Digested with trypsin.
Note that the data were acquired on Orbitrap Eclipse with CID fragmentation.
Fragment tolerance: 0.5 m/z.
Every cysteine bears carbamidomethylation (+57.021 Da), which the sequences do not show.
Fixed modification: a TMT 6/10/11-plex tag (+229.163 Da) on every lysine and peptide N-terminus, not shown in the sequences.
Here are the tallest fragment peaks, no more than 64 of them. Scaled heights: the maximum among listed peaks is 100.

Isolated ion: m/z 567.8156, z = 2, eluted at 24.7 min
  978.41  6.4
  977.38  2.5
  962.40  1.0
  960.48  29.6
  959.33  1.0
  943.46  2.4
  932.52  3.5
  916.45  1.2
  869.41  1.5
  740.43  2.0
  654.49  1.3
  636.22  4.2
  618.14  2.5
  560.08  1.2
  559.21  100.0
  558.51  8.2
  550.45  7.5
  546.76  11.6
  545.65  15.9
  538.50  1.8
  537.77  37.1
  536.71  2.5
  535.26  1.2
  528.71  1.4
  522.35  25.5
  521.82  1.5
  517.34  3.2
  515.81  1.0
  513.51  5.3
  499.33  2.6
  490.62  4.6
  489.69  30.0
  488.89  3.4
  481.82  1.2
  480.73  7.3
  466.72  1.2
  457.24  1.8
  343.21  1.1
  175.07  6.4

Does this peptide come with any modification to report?
No modifications to list.

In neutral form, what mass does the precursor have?
The calculation (m/z − 1.00728) × 2 returns 1133.617 Da.

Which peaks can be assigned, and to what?
175.07 → y1
636.22 → y5
499.33 → b2
960.48 → b6
480.73 → b6(2+)
517.34 → y4-H2O
618.14 → y5-H2O
943.46 → b6-NH3
932.52 → a6
559.21 → precursor-H2O(2+)

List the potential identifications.
LRTACER [95%]

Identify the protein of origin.
Heat shock 70 kDa protein 1-like (Hspa1l, P16627), residues 265 to 271 (shared; other genes: 10).

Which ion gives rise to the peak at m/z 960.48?
Ion b6 is the peak at m/z 960.48: the first 6 residues (LRTACE), charge 1+.

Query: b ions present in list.
b2 and b6.

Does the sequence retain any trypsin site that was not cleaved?
1 (after R2).